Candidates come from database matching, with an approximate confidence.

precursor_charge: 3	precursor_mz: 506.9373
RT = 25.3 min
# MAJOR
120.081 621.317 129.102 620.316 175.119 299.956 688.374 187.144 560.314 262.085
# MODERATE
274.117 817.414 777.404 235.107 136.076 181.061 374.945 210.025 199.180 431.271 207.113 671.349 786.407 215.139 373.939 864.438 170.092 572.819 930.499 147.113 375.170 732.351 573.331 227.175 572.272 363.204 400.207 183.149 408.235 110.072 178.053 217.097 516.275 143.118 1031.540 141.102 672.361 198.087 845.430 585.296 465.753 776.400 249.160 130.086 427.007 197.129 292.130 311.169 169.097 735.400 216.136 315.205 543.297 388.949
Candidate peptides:
1) NM(ox)LLTLEQEAK(cam)R (prob. 0.70)
Peak identities:
mz,ion
175.12,y1
198.09,b2-CH4SO
262.09,b2
311.17,b3-CH4SO
375.17,b3
400.21,y6-H2O^2
431.27,y3
465.75,y7^2
516.28,y8^2
560.31,y4
572.27,b5-NH3
572.82,y9^2
671.35,y5-NH3
688.37,y5
817.41,y6
930.50,y7
1031.54,y8

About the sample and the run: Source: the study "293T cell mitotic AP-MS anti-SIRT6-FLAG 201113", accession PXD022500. The sample was prepared from Homo sapiens. Sample details: strain: HEK293T; material: cells; treatment: paclitaxel (mitotic arrest); time: mitosis; medium: DMEM with 10% fetal bovine serum; extract: anti-FLAG immunoprecipitation, in-gel digest. Cleaved with trypsin. Peptides were fragmented with HCD and the spectra were recorded on Q Exactive HF.